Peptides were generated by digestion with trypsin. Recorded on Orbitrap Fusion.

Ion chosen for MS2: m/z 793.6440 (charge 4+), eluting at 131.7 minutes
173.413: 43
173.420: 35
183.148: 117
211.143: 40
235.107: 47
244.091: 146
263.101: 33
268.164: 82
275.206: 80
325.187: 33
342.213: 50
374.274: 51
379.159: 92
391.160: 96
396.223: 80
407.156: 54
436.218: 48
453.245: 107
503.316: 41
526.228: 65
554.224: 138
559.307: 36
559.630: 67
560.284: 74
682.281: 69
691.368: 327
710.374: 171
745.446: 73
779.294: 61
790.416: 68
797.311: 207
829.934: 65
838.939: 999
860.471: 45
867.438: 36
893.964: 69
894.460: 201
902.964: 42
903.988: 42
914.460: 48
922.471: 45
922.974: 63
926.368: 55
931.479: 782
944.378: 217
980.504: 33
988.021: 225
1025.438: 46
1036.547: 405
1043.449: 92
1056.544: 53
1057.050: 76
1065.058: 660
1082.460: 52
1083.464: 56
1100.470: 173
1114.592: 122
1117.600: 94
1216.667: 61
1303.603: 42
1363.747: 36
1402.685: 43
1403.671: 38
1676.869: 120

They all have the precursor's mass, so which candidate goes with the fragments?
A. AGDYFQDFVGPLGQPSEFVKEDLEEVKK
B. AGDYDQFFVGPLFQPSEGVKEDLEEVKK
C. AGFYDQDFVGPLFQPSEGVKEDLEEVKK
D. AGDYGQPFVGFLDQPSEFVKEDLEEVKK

Which one? A, AGDYFQDFVGPLGQPSEFVKEDLEEVKK.

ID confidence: 0.99
What each peak is: 275.206: y2 | 374.274: y3 | 503.316: y4 | 745.446: y6 | 860.471: y7 | 1117.600: y9 | 559.307: y9++ | 1216.667: y10 | 1363.747: y11 | 790.416: y13++ | 1676.869: y14 | 838.939: y14++ | 559.630: y14+++ | 902.964: y15++ | 931.479: y16++ | 988.021: y17++ | 1036.547: y18++ | 691.368: y18+++ | 1065.058: y19++ | 710.374: y19+++ | 1114.592: y20++ | 922.471: y24+++ | 244.091: b3 | 407.156: b4 | 554.224: b5 | 682.281: b6 | 797.311: b7 | 944.378: b8 | 1043.449: b9 | 1100.470: b10 | 829.934: y14-H2O++ | 893.964: y15-H2O++ | 894.460: y15-NH3++ | 922.974: y16-NH3++ | 1056.544: y19-NH3++ | 779.294: b7-H2O | 926.368: b8-H2O | 1025.438: b9-H2O | 1082.460: b10-H2O | 379.159: a4 | 526.228: a5 | 183.148: internal-PL-CO | 211.143: internal-PL | 235.107: internal-DF-CO | 263.101: internal-DF | 268.164: internal-GPL | 325.187: internal-GPLG | 391.160: internal-FQD | 396.223: internal-PLGQ | 1057.050: y19-NH3++ 13C | 1083.464: b10-H2O 13C